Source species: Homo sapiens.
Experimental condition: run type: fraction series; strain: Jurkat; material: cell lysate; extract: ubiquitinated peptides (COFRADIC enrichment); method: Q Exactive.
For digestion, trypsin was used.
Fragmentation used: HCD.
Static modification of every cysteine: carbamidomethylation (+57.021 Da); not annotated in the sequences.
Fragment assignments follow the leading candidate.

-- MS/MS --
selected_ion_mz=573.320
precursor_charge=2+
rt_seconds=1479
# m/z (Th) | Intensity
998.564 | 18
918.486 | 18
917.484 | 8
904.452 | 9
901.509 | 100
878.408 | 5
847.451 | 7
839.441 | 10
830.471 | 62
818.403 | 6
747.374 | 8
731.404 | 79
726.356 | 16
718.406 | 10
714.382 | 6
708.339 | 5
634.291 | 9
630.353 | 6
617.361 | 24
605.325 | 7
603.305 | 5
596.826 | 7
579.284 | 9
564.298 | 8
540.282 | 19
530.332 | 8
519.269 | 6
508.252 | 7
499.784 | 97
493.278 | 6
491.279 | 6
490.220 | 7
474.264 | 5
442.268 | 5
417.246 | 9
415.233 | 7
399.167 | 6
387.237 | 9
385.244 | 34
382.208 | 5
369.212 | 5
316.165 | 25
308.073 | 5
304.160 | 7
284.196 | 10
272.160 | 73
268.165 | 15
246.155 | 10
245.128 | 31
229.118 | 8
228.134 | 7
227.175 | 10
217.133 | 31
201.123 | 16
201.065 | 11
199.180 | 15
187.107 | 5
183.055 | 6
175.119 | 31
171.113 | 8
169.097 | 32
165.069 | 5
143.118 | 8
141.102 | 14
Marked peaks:
901.509 y8
499.784 y9^2
731.404 y6
830.471 y7
169.097 internal-PA
217.133 a2
175.119 y1
245.128 b2
316.165 b3
617.361 y5
998.564 y9
201.123 internal-SL
199.180 internal-LI-28
268.165 internal-PAV
141.102 internal-PA-28
227.175 internal-LI
417.246 y3
387.237 a4
530.332 y4
171.113 internal-AV
143.118 internal-AV-28
304.160 y2
415.233 b4
714.382 y6-17
382.208 internal-PAVN
Peptide: FPAVNSLIQ[Deamidated]R (prob. 0.99)
PTMs: deamidation on Q9; Molecular formula: C52H84N14O15; Theoretical neutral mass: 1144.6241 Da; Explained intensity: 63%; Bond coverage: 9 of 9; From protein: Golgi SNAP receptor complex member 1 (GOSR1, O95249); Species: Homo sapiens; Neutral mass: 1144.625 Da; Residues whose order the peaks leave open: none